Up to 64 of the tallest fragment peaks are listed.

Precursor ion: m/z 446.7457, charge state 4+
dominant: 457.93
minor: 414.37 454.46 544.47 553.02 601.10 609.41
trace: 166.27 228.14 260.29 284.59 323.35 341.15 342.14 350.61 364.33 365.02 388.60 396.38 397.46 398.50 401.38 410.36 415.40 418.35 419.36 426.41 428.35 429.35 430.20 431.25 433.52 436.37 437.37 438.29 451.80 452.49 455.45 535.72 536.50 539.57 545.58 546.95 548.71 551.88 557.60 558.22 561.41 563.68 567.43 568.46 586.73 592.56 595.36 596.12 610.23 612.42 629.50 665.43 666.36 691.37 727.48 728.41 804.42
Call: KGIDFKEDGNILGHKL, 0.99
Calculated monoisotopic mass: 1782.9628 Da | Error: -5.1 ppm | Matched intensity: 56% | Protein: Green fluorescent protein (GFP, P42212) | Protein positions: 126-141 | Order not fixed by the main ion series: K1-D4, F5-I11, H14-L16
Peak assignments: 397.46 [y3], 454.46 [y4], 567.43 [y5], 457.93 [y12+++], 414.37 [b4], 609.41 [b11++], 553.02 [b10++ or y15+++], 398.50 [y3 13C], 415.40 [b4 13C], 455.45 [y4 13C], 568.46 [y5 13C]

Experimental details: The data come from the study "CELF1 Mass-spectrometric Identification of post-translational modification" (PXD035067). Sample species: Homo sapiens. Conditions of this sample: strain: MCF-10A; material: cells, GFP-CELF1 immunoprecipitate gel band; genotype: overexpression of GFP-tagged wild-type CELF1; extract: chymotrypsin digest. Digestion was done with chymotrypsin. MS instrument: Orbitrap Fusion Lumos | fragmentation: CID. Fragment tolerance: 0.5 m/z.